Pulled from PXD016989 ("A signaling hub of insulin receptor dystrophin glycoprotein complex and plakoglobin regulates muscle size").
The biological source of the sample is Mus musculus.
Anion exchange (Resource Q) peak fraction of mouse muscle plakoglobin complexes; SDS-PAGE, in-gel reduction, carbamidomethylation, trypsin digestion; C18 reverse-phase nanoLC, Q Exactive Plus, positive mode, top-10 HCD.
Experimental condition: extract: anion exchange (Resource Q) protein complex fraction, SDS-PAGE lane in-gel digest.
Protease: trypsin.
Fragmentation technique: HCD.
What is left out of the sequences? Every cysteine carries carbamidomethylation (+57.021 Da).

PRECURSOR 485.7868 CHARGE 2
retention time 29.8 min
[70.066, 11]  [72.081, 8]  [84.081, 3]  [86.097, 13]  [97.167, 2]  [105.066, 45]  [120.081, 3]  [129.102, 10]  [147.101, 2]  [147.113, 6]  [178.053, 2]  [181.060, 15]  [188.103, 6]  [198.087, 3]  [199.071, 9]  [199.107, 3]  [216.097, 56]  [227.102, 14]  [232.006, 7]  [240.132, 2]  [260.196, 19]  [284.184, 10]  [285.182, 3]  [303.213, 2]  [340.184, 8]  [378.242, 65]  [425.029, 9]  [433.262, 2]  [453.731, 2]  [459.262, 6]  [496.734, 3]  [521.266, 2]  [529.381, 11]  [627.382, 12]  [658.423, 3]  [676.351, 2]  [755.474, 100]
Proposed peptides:
* SQPELLRK 0.98
PTMs: none; Explained intensity: 68%; Source protein: Kelch-like protein 40 (Klhl40, Q9D783); Position in protein: 246-253; Protein's organism: Mus musculus; Neutral mass: 969.559 Da; Order taken from the database: S1-Q2
Peaks accounted for: 70.066 [imm. P] | 84.081 [imm. K-NH3] | 86.097 [imm. L/I] | 129.102 [y1-H2O] | 147.113 [y1] | 188.103 [a2] | 198.087 [b2-H2O] | 199.071 [b2-NH3] | 199.107 [internal-PE-CO] | 216.097 [b2] | 227.102 [internal-PE] | 303.213 [y2] | 340.184 [internal-PEL] | 378.242 [y6 2+] | 433.262 [y7-H2O 2+] | 529.381 [y4] | 658.423 [y5] | 755.474 [y6]